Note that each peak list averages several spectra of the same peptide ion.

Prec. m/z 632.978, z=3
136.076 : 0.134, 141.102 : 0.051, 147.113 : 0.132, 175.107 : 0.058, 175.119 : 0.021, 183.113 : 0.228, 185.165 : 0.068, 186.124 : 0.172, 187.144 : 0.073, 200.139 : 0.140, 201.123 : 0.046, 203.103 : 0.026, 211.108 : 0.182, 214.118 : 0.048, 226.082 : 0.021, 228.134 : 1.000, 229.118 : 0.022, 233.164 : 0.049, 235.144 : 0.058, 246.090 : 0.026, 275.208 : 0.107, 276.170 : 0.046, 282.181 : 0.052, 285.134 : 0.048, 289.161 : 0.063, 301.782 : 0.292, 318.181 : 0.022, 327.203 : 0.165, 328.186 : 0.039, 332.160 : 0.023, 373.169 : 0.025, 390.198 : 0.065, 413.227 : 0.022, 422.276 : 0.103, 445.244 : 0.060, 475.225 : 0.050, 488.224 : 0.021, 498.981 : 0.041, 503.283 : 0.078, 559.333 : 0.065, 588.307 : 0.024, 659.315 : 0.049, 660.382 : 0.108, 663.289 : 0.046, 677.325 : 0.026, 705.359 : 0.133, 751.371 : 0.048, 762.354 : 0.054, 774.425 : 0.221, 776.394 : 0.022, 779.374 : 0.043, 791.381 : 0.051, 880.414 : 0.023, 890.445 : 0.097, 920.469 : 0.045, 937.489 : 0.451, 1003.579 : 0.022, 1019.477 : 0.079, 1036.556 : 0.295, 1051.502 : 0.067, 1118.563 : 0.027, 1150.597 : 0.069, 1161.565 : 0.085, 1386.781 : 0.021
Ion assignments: 147.11 y1 +K | 390.20 y3 +QD | 503.28 y4 +L | 705.36 y6 +AM | 776.39 y7 +A | 890.45 y8 +N | 1019.48 y9 +E | 203.10 b2 +TT | 779.37 b7 | 373.17 y3-NH3 | 332.16 b3-H2O | 762.35 b7-NH3 | 175.11 a2 | 751.37 a7
Candidate: TTFAMNLVENAAMLQDK - very likely
Modified residues: none
Matched intensity: 15%
Bonds covered: 9 of 16
Protein's organism: Escherichia coli

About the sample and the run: Organism: Escherichia coli. Fragmentation used: HCD.